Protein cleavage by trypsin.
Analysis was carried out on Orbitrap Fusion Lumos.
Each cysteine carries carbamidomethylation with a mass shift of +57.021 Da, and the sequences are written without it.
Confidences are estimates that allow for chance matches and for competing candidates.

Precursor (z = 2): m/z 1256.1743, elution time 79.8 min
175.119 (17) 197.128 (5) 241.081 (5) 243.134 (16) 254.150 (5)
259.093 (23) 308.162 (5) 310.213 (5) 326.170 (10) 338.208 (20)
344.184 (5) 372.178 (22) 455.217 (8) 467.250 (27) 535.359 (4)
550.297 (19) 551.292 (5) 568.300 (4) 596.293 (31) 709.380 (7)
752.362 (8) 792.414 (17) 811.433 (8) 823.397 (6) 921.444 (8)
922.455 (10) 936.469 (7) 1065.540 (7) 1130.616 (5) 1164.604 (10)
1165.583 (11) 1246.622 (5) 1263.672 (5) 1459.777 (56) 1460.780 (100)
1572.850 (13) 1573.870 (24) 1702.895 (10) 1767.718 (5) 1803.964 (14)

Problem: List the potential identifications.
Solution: [-17.0265]-QLLEELTELPVVVELASDFLDR [0.99]

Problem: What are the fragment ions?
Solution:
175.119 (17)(y1) 197.128 (5)(a2) 241.081 (5)(EE-H2O internal) 243.134 (16)(LE internal) 254.150 (5)(?)
259.093 (23)(EE internal) 308.162 (5)(?) 310.213 (5)(a3) 326.170 (10)(ELT-H2O internal) 338.208 (20)(b3)
344.184 (5)(ELT internal) 372.178 (22)(LEE internal) 455.217 (8)(?) 467.250 (27)(b4) 535.359 (4)(?)
550.297 (19)(y4) 551.292 (5)(?) 568.300 (4)(a5) 596.293 (31)(b5) 709.380 (7)(b6)
752.362 (8)(y6) 792.414 (17)(b7-H2O) 811.433 (8)(?) 823.397 (6)(y7) 921.444 (8)(b8-H2O)
922.455 (10)(b8-NH3) 936.469 (7)(y8) 1065.540 (7)(y9) 1130.616 (5)(?) 1164.604 (10)(y10)
1165.583 (11)(?) 1246.622 (5)(y11-NH3) 1263.672 (5)(y11) 1459.777 (56)(y13) 1460.780 (100)(?)
1572.850 (13)(y14) 1573.870 (24)(?) 1702.895 (10)(?) 1767.718 (5)(?) 1803.964 (14)(?)